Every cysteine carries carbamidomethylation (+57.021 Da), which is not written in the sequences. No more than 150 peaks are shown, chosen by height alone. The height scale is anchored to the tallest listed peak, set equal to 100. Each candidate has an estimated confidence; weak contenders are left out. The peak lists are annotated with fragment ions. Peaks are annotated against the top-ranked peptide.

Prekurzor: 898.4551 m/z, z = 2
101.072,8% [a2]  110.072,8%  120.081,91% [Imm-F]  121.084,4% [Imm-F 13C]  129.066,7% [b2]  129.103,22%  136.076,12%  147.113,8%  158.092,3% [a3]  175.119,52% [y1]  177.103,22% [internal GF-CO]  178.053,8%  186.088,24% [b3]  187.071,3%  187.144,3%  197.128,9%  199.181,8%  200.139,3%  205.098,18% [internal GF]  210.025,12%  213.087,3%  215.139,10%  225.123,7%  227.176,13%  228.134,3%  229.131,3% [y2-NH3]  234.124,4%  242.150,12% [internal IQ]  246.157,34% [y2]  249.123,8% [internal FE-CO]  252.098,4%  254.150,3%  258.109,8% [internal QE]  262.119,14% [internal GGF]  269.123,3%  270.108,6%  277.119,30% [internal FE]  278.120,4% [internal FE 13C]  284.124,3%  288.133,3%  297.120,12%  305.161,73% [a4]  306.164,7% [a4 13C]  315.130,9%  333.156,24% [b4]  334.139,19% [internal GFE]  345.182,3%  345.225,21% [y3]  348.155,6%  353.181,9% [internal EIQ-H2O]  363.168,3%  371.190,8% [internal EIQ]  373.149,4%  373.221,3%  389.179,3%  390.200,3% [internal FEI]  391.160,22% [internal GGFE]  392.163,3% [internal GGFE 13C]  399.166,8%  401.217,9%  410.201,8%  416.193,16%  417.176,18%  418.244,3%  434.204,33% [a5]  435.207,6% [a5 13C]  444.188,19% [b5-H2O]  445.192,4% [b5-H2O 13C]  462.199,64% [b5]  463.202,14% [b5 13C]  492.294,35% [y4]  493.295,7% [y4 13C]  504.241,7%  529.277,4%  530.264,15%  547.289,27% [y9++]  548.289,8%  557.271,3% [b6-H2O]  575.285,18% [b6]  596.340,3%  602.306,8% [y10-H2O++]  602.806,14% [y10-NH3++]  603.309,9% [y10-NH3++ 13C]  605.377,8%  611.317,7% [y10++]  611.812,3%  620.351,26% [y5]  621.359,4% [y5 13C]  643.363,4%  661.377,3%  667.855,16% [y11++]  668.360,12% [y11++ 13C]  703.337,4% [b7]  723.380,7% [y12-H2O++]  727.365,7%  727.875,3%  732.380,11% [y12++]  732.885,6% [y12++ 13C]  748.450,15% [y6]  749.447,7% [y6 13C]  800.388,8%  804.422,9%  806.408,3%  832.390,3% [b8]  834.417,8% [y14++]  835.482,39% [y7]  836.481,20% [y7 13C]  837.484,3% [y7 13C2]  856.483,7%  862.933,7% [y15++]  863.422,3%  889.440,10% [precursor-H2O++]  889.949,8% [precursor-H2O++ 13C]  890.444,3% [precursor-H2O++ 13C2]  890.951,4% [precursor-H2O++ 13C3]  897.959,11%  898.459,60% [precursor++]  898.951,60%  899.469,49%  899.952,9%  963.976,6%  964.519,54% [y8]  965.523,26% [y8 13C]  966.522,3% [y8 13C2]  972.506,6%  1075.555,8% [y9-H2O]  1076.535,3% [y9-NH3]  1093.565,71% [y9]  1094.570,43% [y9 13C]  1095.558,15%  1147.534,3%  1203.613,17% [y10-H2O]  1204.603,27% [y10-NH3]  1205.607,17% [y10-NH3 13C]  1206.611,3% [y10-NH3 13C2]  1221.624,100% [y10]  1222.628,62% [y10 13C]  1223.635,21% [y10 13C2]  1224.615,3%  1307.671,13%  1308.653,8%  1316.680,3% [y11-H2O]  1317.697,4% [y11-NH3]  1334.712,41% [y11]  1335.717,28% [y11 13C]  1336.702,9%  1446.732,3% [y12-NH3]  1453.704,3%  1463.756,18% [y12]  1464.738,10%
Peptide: AGGFEIQEESKQFVAR, probability 99%
Cleavages seen: 15 of 15; Protein match: Protein mono-ADP-ribosyltransferase PARP9 (PARP9, Q8IXQ6); Location: 156-171; Measured neutral mass: 1794.896 Da; Residues the ladder does not order: none

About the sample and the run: Taxon: Homo sapiens. Conditions of this sample: material: colon tissue; method: LC-MS/MS, Q Exactive HF. The peptides come from proteins digested with trypsin. The experiment used HCD for fragmentation.